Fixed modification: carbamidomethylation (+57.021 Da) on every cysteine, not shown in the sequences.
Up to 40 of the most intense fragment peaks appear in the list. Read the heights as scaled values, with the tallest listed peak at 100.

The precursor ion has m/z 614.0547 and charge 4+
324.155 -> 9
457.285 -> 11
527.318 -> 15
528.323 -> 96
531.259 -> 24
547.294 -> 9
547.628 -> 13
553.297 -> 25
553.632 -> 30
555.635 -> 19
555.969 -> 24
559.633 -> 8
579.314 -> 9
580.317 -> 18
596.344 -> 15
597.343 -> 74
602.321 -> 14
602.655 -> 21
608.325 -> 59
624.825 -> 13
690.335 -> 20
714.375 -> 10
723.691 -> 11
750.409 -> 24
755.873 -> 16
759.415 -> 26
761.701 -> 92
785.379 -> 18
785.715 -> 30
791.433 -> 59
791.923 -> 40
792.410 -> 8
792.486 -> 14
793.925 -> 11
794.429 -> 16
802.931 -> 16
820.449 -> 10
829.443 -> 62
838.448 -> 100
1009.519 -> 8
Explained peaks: 624.83 [y10^2+], 755.87 [y12^2+ +FD], 690.34 [y17^3+], 761.70 [y19^3+ +DV], 785.38 [y20^3+ +A], 785.72 [y20^3+ isotope]
First choice: VADVACKQAFDWPDKPKPSFF [90%]
Calculated mass: 2452.1886 Da | Error: +0.5 ppm | Intensity explained: 17% | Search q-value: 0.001 | Organism: Chlamydomonas reinhardtii | Order not shown by the fragments: D3-V4, A5-A9, F10-D11, W12-F21

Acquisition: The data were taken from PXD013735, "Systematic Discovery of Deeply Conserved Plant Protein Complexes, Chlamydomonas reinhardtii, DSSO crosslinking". Organism(s): Chlamydomonas reinhardtii. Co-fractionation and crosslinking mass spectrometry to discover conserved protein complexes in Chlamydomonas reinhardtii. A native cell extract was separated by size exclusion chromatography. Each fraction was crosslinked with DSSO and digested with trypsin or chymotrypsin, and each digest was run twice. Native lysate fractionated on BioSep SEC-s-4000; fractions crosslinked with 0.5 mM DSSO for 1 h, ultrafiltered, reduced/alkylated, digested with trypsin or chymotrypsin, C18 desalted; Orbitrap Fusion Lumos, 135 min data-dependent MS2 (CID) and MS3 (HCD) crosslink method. Sample conditions: run type: fraction series; strain: UTEX 90; material: whole-cell native extract; treatment: DSSO crosslinking (0.5 mM, 1 hour); extract: size exclusion chromatography fraction of native extract; fraction: SEC fraction 14. The protease used was chymotrypsin. Instrument = Orbitrap Fusion Lumos; fragmentation = CID.